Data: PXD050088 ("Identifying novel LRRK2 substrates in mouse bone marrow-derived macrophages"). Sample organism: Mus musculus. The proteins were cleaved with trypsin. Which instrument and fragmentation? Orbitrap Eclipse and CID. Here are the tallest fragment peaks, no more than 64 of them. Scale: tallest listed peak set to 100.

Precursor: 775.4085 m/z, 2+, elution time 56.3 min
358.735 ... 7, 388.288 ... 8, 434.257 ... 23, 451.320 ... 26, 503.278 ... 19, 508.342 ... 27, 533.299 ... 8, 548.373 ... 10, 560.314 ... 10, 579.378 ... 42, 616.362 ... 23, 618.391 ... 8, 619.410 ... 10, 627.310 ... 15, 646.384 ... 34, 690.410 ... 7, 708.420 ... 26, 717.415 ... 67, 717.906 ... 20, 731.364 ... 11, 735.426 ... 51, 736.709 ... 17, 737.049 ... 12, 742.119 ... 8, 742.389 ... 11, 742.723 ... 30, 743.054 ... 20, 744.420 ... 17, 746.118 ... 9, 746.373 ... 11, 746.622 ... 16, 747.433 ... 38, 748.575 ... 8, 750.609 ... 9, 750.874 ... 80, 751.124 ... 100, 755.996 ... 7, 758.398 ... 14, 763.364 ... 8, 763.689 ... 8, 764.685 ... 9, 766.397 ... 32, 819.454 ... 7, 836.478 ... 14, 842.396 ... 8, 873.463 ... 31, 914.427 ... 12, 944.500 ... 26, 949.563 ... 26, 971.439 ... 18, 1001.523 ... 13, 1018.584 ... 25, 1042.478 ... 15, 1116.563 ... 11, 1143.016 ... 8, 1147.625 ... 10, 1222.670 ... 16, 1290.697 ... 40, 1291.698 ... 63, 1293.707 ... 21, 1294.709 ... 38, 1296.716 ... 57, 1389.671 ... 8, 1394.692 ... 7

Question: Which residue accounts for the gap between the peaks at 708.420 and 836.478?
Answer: The step is 128.058; glutamine (Q) has residue mass 128.059 and matches it.

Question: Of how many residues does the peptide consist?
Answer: Number of residues: 8.

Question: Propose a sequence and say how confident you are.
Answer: (tmtpro)-ES(ph)LQEAGK(tmtpro) - 99%

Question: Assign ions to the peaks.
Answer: b1 434.26, y1 451.32, b2-H3PO4 503.28, y2 508.34, y3 579.38, b3-H3PO4 616.36, y4-H2O 690.41, y4 708.42, b4-H3PO4 744.42, prec-H2O^2 766.40, y5-NH3 819.45, y5 836.48, b4 842.40, b5-H3PO4 873.46, b6-H3PO4 944.50, y6 949.56, b5 971.44, b7-H3PO4 1001.52, y7-H3PO4 1018.58, b6 1042.48, y7 1116.56

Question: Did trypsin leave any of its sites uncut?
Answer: No missed cleavages.

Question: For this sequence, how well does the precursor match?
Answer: From the calculated m/z, 775.4096, an error of -1.4 ppm follows.

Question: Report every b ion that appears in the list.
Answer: b1, b4, b5 and b6.